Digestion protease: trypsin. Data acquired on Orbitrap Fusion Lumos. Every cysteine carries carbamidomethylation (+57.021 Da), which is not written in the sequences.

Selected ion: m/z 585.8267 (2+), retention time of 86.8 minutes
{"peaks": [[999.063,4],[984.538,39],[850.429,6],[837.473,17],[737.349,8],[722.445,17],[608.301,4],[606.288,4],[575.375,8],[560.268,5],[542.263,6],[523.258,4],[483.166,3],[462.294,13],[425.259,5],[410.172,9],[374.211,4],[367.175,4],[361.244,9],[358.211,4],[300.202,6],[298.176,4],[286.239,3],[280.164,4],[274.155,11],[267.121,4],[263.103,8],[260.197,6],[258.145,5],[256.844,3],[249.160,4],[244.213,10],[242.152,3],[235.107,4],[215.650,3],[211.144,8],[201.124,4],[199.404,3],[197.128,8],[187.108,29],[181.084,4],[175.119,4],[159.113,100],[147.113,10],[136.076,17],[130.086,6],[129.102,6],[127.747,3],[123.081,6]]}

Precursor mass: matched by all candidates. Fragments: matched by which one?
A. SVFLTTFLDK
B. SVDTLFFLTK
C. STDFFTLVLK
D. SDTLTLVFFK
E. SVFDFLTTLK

Choice E, SVFDFLTTLK. Count the b and y ions that match: 4 for A, 4 for B, 2 for C, 1 for D and 9 for E.

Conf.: very strong
Marked peaks: y1-H2O at 129.10, y1-NH3 at 130.09, y1 at 147.11, a2 at 159.11, b2 at 187.11, FD-CO internal at 235.11, y2 at 260.20, FD internal at 263.10, y3 at 361.24, FDF internal at 410.17, y4 at 462.29, FDFL internal at 523.26, y5 at 575.38, y6 at 722.45, y7 at 837.47, y8 at 984.54